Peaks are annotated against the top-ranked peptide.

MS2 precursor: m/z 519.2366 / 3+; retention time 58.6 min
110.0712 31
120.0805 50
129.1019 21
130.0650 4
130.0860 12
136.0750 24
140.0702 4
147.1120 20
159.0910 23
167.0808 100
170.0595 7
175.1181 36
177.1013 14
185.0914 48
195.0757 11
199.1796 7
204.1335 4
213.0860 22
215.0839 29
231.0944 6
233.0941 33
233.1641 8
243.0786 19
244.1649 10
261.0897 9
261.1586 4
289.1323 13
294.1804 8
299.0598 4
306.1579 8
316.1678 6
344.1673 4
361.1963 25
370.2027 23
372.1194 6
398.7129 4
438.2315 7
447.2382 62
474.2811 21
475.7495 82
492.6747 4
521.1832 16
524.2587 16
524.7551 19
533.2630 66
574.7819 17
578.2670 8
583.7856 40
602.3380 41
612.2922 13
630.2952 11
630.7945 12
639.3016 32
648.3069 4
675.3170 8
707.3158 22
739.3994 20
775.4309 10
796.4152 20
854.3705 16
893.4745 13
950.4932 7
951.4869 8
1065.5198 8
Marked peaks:
| m/z | ion |
|---|---|
| 175.1181 | y1 |
| 361.1963 | y2 |
| 474.2811 | y3 |
| 602.3380 | y4 |
| 739.3994 | y5 |
| 370.2027 | y5++ |
| 796.4152 | y6 |
| 398.7129 | y6++ |
| 893.4745 | y7 |
| 447.2382 | y7++ |
| 950.4932 | y8 |
| 475.7495 | y8++ |
| 1065.5198 | y9 |
| 533.2630 | y9++ |
| 583.7856 | y10++ |
| 648.3069 | y11++ |
| 261.0897 | b2 |
| 344.1673 | y2-NH3 |
| 524.7551 | y9-NH3++ |
| 574.7819 | y10-H2O++ |
| 639.3016 | y11-H2O++ |
| 243.0786 | b2-H2O |
| 372.1194 | b3-H2O |
| 233.0941 | a2 |
| 213.0860 | internal-ET-H2O |
| 231.0944 | internal-ET |
| 110.0712 | imm. H |
| 159.0910 | imm. W |
Suggested sequence: EMETN[Deamidated]GPGHQLWR
Chance of being right: 99%
Modified residues: deamidation on N5
Formula: C66H98N20O22S
Monoisotopic mass: 1554.6885 Da
Precursor error: -0.4 ppm
Matched intensity: 55%
Bond coverage: 11 of 12
From protein: Serine/threonine-protein kinase ATR (ATR, Q13535)
Protein positions: 1432-1444
Species: Homo sapiens
Observed mass: 1554.688 Da

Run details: The biological source of the sample is Homo sapiens. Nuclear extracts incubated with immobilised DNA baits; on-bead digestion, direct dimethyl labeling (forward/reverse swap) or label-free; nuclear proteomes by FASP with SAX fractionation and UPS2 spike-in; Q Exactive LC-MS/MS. Experimental condition: strain: K562; treatment: none (nuclear proteome); extract: nuclear extract, FASP digest; method: label-free, SAX fractionation; fraction: SAX pH 6. Proteins were subjected to digestion with trypsin. Fragmentation technique: HCD.